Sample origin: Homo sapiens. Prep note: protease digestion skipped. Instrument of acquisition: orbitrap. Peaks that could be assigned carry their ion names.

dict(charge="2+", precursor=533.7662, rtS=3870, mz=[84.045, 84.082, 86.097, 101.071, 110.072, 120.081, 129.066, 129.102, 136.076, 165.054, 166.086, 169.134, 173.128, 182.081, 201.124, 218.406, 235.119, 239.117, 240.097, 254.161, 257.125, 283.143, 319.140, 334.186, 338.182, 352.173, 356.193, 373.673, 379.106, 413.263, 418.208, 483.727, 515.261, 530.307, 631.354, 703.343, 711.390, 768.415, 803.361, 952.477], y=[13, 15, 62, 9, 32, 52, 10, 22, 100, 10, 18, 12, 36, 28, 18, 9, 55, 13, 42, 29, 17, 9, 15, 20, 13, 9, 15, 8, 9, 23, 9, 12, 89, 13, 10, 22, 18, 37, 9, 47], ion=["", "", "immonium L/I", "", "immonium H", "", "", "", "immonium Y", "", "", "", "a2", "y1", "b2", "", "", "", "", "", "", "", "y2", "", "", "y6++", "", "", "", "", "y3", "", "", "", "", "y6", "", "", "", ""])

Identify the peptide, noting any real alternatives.
SLYPTSVHY, 99%

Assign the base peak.
m/z 136.076 corresponds to immonium Y, i.e. the immonium ion of tyrosine.

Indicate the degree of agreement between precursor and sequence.
The error is +4.4 ppm, given a calculated m/z of 533.7638.

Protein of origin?
Tubby-related protein 4 (TULP4, Q9NRJ4), residues 871 to 879.